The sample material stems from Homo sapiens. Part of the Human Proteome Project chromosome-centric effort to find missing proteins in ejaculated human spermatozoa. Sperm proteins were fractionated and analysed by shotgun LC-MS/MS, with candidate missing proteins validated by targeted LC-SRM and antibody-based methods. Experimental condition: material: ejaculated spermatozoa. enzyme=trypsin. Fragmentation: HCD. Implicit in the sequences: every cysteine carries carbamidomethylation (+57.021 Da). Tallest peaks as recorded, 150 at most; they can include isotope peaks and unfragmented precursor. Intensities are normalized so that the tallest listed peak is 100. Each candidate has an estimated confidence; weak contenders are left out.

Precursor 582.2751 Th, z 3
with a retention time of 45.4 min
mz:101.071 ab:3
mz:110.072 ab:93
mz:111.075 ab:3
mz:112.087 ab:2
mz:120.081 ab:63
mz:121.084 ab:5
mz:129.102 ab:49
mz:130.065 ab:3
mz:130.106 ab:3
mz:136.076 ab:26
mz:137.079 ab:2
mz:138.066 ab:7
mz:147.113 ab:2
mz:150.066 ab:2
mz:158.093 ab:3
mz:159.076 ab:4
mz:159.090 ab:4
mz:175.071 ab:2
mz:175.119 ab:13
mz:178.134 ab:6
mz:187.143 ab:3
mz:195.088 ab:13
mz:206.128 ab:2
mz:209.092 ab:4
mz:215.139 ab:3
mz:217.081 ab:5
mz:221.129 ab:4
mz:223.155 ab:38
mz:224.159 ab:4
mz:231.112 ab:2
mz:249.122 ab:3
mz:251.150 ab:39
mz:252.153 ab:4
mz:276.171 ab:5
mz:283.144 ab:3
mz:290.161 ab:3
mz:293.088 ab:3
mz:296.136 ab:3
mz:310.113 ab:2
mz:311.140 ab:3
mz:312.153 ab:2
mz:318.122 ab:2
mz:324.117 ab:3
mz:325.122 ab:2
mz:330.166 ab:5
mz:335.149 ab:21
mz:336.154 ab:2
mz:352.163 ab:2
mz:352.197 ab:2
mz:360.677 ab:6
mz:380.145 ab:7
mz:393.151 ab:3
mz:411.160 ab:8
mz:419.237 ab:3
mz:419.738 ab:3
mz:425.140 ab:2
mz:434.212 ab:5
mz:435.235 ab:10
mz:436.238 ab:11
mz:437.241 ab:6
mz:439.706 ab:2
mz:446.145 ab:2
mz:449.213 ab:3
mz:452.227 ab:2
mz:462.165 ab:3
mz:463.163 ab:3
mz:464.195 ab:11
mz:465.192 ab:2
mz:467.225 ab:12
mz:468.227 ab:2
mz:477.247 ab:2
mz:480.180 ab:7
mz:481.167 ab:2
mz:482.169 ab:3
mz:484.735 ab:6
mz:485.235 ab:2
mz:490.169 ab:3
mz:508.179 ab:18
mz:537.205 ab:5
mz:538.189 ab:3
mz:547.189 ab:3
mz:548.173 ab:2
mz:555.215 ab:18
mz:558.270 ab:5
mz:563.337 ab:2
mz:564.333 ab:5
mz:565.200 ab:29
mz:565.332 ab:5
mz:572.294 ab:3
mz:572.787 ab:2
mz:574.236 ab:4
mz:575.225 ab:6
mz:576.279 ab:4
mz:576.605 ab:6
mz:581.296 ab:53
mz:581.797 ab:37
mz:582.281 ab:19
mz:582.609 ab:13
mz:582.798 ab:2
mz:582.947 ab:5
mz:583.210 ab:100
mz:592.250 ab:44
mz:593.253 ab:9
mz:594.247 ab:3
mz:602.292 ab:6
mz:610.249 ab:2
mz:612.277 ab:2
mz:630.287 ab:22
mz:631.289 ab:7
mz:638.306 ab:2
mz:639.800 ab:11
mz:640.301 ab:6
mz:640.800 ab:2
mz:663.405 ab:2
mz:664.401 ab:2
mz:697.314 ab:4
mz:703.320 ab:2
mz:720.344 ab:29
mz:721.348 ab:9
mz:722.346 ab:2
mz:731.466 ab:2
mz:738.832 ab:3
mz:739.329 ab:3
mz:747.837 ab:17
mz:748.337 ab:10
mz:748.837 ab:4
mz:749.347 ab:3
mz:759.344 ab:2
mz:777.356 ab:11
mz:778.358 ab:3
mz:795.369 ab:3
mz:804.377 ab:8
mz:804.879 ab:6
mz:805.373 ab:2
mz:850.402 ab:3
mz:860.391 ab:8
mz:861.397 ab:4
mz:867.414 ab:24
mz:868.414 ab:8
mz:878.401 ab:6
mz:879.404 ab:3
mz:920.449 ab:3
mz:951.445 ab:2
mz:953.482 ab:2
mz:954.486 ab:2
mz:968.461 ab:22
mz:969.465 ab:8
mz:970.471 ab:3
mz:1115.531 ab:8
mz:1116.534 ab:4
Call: HLTDYFTFKQECR
Confidence: near certain, 99%
Modifications: only the fixed ones
Theoretical neutral mass: 1743.8039 Da
Taxon: Homo sapiens
Precursor neutral mass: 1743.803 Da
Fragment assignments:
* 101.071 = imm(Q)
* 110.072 = imm(H)
* 111.075 = imm(H) iso1
* 112.087 = imm(R-NH3)
* 120.081 = imm(F)
* 121.084 = imm(F) iso1
* 136.076 = imm(Y)
* 137.079 = imm(Y) iso1
* 158.093 = y1-NH3
* 175.119 = y1
* 187.143 = int. LT-CO
* 215.139 = int. LT
* 217.081 = int. TD
* 221.129 = int. FT-CO
* 223.155 = a2
* 224.159 = a2 iso1
* 231.112 = int. FT-H2O
* 249.122 = int. FT
* 251.150 = b2
* 252.153 = b2 iso1
* 276.171 = int. FK
* 283.144 = int. YF-CO
* 311.140 = int. YF
* 312.153 = int. LTD-H2O
* 318.122 = y2-NH3
* 330.166 = int. LTD
* 335.149 = y2
* 336.154 = y2 iso1
* 352.163 = y5-NH3(2+)
* 352.197 = b3
* 360.677 = y5(2+)
* 380.145 = int. TDY
* 434.212 = y6(2+)
* 439.706 = b7(2+)
* 449.213 = b4-H2O
* 464.195 = y3
* 467.225 = b4
* 468.227 = b4 iso1
* 484.735 = y7(2+)
* 485.235 = y7(2+) iso1
* 558.270 = y8(2+)
* 574.236 = y4-H2O
* 575.225 = y4-NH3
* 576.605 = prec-NH3(3+)
* 592.250 = y4
* 593.253 = y4 iso1
* 602.292 = a5
* 612.277 = b5-H2O
* 630.287 = b5
* 631.289 = b5 iso1
* 639.800 = y9(2+)
* 640.301 = y9(2+) iso1
* 640.800 = y9(2+) iso2
* 697.314 = y10(2+)
* 703.320 = y5-NH3
* 720.344 = y5
* 721.348 = y5 iso1
* 722.346 = y5 iso2
* 738.832 = y11-H2O(2+)
* 739.329 = y11-H2O(2+) iso1
* 747.837 = y11(2+)
* 748.337 = y11(2+) iso1
* 748.837 = y11(2+) iso2
* 759.344 = b6-H2O
* 777.356 = b6
* 778.358 = b6 iso1
* 795.369 = y12-H2O(2+)
* 804.377 = y12(2+)
* 804.879 = y12(2+) iso1
* 860.391 = b7-H2O
* 861.397 = b7-H2O iso1
* 867.414 = y6
* 868.414 = y6 iso1
* 878.401 = b7
* 879.404 = b7 iso1
* 968.461 = y7
* 969.465 = y7 iso1
* 970.471 = y7 iso2
* 1115.531 = y8
* 1116.534 = y8 iso1